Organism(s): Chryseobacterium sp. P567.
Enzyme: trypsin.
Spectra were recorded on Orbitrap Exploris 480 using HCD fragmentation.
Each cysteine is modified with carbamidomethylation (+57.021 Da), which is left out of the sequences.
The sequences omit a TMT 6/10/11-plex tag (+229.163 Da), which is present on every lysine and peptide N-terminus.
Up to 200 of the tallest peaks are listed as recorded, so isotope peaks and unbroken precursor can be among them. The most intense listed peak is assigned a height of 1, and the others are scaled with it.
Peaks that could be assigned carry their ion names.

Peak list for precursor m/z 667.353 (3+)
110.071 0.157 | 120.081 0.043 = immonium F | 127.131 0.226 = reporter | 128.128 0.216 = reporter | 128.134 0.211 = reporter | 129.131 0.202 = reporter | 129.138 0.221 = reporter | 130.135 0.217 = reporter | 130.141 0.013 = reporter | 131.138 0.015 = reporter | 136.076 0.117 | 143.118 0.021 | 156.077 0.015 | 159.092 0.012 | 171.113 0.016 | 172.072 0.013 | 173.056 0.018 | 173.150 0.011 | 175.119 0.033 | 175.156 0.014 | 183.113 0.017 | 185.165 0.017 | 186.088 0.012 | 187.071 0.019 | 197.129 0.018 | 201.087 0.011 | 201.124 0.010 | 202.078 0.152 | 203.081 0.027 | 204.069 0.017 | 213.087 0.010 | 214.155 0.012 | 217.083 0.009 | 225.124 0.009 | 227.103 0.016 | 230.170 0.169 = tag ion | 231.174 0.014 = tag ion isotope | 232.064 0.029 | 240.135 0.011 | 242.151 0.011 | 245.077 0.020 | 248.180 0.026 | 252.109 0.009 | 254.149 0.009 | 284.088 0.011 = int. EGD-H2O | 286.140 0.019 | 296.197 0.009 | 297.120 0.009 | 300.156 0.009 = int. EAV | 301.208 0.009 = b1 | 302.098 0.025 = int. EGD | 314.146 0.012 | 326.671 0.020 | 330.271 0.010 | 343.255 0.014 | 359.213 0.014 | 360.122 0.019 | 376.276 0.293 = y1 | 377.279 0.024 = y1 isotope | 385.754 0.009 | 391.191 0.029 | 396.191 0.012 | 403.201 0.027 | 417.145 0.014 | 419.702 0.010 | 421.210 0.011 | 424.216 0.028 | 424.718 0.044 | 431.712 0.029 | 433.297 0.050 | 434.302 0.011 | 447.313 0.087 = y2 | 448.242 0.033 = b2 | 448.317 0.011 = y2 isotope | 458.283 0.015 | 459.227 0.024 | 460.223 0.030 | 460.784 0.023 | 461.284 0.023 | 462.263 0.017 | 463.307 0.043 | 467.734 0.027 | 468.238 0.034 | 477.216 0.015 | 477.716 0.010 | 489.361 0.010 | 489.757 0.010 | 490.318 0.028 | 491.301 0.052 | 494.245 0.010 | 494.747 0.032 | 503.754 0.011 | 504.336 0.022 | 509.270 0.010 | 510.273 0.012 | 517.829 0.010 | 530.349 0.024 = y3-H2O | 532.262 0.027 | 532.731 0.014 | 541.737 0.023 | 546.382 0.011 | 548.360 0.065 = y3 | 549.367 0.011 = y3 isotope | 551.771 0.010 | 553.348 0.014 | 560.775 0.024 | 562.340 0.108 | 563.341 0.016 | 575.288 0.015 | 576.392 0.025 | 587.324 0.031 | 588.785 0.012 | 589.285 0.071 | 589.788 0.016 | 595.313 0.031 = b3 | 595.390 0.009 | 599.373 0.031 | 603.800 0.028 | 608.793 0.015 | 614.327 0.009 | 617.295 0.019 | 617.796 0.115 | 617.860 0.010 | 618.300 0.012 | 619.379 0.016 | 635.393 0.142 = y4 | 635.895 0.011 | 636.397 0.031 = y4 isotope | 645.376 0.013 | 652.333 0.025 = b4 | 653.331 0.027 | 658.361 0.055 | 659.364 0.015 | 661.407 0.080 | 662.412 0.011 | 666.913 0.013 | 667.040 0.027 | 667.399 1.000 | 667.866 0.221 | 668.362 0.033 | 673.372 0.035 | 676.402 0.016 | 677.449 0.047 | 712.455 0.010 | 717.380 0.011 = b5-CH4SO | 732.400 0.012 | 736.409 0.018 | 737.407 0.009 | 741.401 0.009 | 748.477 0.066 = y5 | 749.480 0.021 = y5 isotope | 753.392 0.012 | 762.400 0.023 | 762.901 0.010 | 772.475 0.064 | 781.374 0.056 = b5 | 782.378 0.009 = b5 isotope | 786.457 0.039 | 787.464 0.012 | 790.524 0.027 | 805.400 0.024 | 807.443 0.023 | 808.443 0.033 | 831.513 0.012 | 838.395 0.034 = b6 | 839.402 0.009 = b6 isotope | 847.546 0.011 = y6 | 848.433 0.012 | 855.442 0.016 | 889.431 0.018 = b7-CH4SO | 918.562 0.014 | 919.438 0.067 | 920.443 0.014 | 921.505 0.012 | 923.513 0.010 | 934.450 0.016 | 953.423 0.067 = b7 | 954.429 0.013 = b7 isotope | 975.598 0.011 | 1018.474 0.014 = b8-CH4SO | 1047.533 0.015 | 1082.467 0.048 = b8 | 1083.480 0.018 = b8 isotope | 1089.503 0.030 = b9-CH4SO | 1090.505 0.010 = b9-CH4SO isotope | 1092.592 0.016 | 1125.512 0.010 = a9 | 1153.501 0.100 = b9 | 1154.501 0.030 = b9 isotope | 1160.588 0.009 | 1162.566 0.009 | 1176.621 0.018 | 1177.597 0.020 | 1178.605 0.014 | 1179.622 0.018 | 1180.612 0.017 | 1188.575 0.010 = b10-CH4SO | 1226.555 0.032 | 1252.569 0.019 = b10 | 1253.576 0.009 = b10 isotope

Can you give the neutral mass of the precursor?
From (m/z − 1.00728) × 3 we get 1999.037 Da.

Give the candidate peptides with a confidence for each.
AM(+15.99)FGEGDEAVLSTAK (99%)

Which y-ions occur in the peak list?
y1, y2, y3, y4, y5 and y6.